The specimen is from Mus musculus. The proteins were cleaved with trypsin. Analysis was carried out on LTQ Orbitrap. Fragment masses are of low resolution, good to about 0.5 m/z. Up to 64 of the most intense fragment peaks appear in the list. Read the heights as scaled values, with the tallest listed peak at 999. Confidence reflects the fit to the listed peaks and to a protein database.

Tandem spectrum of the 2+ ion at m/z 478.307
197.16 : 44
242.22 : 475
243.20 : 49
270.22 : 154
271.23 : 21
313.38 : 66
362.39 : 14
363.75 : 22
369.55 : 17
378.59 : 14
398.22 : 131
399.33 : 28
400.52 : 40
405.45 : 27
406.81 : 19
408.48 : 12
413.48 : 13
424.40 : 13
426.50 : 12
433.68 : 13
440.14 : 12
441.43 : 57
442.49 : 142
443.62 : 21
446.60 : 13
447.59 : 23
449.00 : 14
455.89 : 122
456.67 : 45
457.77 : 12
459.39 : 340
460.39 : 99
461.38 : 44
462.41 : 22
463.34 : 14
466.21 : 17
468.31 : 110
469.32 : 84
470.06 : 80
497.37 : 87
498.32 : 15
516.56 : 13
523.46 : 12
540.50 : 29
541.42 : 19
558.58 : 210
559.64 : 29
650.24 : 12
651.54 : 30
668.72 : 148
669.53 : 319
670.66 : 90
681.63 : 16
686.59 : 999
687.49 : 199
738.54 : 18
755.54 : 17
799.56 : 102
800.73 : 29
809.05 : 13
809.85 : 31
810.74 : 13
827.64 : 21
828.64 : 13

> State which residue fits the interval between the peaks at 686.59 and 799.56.
The residue mass of leucine or isoleucine (L/I) is 113.08, which matches the gap of 112.97.

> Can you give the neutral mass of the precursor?
It comes to 954.599 Da, via (m/z − 1.00728) × 2.

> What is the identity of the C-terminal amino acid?
Lysine, symbol K.

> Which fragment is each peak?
[(459.39, "y4"), (558.58, "y5"), (686.59, "y6"), (799.56, "y7"), (400.52, "y7(2+)"), (270.22, "b2"), (398.22, "b3"), (497.37, "b4"), (441.43, "y4-H2O"), (540.50, "y5-H2O"), (242.22, "a2"), (399.33, "b3 isotope"), (460.39, "y4 isotope"), (498.32, "b4 isotope"), (559.64, "y5 isotope"), (687.49, "y6 isotope"), (800.73, "y7 isotope")]

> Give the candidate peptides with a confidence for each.
#1 (cam)-VIQVPSKK (very likely)

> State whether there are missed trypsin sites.
1 left uncut: after K7.

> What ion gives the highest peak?
The m/z 686.59 peak is y6, meaning the last 6 residues (QVPSKK), charge 1+.